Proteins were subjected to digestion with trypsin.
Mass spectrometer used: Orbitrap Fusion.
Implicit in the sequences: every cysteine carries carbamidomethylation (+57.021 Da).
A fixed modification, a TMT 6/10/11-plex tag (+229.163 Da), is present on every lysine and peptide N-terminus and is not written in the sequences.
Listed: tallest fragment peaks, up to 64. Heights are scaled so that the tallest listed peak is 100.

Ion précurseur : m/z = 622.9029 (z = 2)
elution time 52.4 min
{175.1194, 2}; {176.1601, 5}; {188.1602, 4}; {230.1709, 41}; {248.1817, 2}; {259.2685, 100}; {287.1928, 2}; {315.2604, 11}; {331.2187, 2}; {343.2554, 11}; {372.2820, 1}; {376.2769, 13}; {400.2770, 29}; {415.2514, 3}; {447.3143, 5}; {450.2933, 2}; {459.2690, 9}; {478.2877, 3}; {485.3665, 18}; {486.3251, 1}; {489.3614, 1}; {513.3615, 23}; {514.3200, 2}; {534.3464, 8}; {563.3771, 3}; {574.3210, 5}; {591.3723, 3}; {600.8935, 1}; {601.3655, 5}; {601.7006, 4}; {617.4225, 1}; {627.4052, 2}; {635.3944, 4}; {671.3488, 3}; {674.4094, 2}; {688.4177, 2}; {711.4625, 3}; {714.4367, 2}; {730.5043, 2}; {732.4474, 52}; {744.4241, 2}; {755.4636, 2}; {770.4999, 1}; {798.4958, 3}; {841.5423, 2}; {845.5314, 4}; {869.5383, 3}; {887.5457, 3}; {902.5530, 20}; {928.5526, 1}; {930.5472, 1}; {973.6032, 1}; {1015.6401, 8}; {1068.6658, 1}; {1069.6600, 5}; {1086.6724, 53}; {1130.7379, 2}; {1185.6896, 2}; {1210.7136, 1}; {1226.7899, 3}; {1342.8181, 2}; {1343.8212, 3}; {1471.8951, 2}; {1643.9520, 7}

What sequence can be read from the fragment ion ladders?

The precursor at m/z 622.9029, charge 2+, has a neutral mass of 1243.791 Da.

y fragments, read from the C-terminus, starting with one water and one proton (19.018):
y1 376.2769: +357.2591 = K(+229.16)
y2 447.3143: +71.0374 = A
y3 534.3464: +87.0321 = S
y4 635.3944: +101.0480 = T
y5 732.4474: +97.0530 = P
y6 845.5314: +113.0840 = L/I
y7 902.5530: +57.0216 = G
Step from the last y ion to MH+: 342.25 = L/I with the terminal +229.16

b series, read from the N-terminus, starting from a proton (1.007):
b1 343.2554: +342.2481 = L/I with the terminal +229.16
b2 400.2770: +57.0216 = G
b3 513.3615: +113.0845 = L/I
b5 711.4625: +198.1010 = perhaps P + T (order unknown)
b6 798.4958: +87.0333 = S
b7 869.5383: +71.0425 = A
The last b ion falls 357.25 short of MH+ minus water, which corresponds to K(+229.16)

Answer: the peptide is IGLPTSAK, with calculated mass 1243.791 Da. The steps do not tell L from I, so the letters chosen there are not shown by the ladders.

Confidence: 0.99
Marked peaks:
| m/z | ion |
|---|---|
| 230.1709 | whole tag |
| 315.2604 | a1 |
| 343.2554 | b1 |
| 372.2820 | a2 |
| 376.2769 | y1 |
| 400.2770 | b2 |
| 447.3143 | y2 |
| 485.3665 | a3 |
| 513.3615 | b3 |
| 534.3464 | y3 |
| 635.3944 | y4 |
| 711.4625 | b5 |
| 714.4367 | y5-H2O |
| 732.4474 | y5 |
| 770.4999 | a6 |
| 798.4958 | b6 |
| 841.5423 | a7 |
| 845.5314 | y6 |
| 869.5383 | b7 |
| 902.5530 | y7 |
Probably co-isolated: GQVLQIK, 2+, precursor 622.41. Ions: b2 415.2514, y2 489.3614, b3 514.3200, y3 617.4225, b4 627.4052, y4 730.5043, b5 755.4636